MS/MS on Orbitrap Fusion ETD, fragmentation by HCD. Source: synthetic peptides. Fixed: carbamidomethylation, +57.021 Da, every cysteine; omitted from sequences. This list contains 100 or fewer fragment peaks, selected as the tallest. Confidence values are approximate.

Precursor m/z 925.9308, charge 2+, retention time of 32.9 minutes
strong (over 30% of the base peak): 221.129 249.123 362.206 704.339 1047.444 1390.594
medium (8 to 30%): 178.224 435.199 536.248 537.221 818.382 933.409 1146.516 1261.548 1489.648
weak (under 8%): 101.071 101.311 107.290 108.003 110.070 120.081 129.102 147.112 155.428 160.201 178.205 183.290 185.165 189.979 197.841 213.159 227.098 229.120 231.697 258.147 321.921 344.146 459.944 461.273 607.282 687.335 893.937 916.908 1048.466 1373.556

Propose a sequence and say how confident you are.
TFIVEDVNDNPATCQK, very high

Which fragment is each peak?
147.112 [y1]; 435.199 [y3]; 536.248 [y4]; 607.282 [y5]; 704.339 [y6]; 818.382 [y7]; 933.409 [y8]; 1047.444 [y9]; 1146.516 [y10]; 1261.548 [y11]; 1390.594 [y12]; 1489.648 [y13]; 249.123 [b2]; 362.206 [b3]; 461.273 [b4]; 129.102 [y1-H2O]; 258.147 [y2-NH3]; 1373.556 [y12-NH3]; 687.335 [b6-H2O]; 221.129 [a2]; 185.165 [internal IV-CO]; 213.159 [internal IV]; 229.120 [internal VE]; 344.146 [internal VED]; 101.071 [immonium Q]; 120.081 [immonium F]

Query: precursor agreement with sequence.
Using the theoretical m/z of 925.9331, one obtains an error of -2.5 ppm.

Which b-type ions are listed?
b2, b3 and b4.

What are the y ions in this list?
y1, y3, y4, y5, y6, y7, y8, y9, y10, y11, y12 and y13.

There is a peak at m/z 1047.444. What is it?
Assignment for m/z 1047.444: y9, i.e. the last 9 residues (NDNPATCQK), charge 1+.